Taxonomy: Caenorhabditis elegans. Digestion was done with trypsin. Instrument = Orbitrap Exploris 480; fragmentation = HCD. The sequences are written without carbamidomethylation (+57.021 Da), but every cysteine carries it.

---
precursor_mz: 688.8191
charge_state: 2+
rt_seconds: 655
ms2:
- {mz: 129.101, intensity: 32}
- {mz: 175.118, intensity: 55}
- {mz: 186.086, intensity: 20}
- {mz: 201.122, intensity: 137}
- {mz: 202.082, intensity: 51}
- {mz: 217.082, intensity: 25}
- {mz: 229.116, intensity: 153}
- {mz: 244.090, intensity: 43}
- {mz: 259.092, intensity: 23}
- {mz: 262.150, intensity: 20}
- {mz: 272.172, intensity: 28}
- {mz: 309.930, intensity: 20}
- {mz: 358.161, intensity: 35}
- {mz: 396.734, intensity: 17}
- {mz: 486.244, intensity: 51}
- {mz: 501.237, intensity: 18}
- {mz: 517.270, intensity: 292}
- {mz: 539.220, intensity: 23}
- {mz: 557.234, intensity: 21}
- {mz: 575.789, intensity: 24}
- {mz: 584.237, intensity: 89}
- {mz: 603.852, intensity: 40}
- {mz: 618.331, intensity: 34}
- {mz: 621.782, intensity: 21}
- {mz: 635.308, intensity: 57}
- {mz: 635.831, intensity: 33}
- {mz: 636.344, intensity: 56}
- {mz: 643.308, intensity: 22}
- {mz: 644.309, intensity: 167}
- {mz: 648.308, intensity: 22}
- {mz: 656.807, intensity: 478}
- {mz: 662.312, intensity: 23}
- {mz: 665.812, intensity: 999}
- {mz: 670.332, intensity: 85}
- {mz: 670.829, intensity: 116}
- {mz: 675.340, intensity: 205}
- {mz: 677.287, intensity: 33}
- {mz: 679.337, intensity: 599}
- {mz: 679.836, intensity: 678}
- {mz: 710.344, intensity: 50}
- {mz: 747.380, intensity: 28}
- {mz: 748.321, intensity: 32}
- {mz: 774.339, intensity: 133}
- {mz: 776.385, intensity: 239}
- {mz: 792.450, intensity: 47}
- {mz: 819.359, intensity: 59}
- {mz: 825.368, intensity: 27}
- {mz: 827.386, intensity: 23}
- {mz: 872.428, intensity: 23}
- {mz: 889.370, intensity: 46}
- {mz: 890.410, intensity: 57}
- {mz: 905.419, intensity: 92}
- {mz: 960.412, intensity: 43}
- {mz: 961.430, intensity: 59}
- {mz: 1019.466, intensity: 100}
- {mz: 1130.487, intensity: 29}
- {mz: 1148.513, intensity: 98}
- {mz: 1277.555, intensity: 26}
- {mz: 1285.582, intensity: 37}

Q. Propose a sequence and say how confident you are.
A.
  VEENETGTPGTSR 99%

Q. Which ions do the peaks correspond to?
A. y5 at 517.270 | y8 at 776.385 | y7 at 675.340 | b2 at 229.116 | a2 at 201.122 | y10 at 1019.466 | y11 at 1148.513 | y9 at 905.419 | y1 at 175.118 | b3 at 358.161 | y11-H2O at 1130.487 | y12 at 1277.555 | y2 at 262.150 | y10-H2O(2+) at 501.237

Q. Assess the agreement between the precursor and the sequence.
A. Theory gives m/z 688.8181; the error is then +1.5 ppm.

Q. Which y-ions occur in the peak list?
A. y1, y2, y5, y7, y8, y9, y10, y11 and y12.

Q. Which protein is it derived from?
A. Probable ubiquitin carboxyl-terminal hydrolase K02C4.3 (K02C4.3, Q09931), residues 2 to 14; the same sequence is also encoded elsewhere (other genes: 1).